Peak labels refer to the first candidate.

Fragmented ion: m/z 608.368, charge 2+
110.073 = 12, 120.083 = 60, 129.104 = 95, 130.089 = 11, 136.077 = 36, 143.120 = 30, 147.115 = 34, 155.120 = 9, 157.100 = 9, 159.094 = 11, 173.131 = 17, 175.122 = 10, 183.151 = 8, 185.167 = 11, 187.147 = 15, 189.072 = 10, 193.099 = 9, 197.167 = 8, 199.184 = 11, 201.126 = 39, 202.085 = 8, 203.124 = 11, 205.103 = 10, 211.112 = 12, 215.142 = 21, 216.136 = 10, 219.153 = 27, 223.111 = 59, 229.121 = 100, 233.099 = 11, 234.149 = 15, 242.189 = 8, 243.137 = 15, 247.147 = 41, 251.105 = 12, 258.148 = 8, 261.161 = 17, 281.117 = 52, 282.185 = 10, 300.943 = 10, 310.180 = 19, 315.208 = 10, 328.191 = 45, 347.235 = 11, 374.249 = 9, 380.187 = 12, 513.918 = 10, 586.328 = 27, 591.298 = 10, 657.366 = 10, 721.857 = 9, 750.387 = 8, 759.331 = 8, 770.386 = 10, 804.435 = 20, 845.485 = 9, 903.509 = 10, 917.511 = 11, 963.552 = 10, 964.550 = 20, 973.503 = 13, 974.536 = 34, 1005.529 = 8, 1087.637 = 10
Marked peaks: 147.115 = y1 +K | 261.161 = y2 +N | 374.249 = y3 +I | 586.328 = y5 +PD | 657.366 = y6 +A | 804.435 = y7 +F | 903.509 = y8 +V | 974.536 = y9 +A | 1087.637 = y10 +I | 242.189 = b2 +KI | 129.104 = y1-H2O | 130.089 = y1-NH3 | 120.083 = Imm-F
First choice: KIAVFAPDINK
Confidence: 99%
PTMs: none
Elemental formula: C57H94N14O15
Share of listed intensity explained: 28%
Bonds covered: 9 of 10
Protein match: DNA polymerase III subunit alpha (CKN69_10565, A0A7Z8CY54)
Observed mass: 1214.721 Da
Residues whose order the peaks leave open: P7-D8

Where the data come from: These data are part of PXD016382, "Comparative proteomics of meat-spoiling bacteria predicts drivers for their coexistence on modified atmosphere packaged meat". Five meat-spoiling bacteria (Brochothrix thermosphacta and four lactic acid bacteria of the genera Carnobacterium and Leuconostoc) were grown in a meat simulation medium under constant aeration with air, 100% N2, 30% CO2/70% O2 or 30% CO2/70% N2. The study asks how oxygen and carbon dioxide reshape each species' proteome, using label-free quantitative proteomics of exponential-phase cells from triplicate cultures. Recorded for this sample: material: bacterial cells; medium: meat simulation medium; time: exponential growth phase. Proteins were proteolysed with trypsin. Mass spectrometer: Q Exactive HF-X. Fragmentation method: HCD.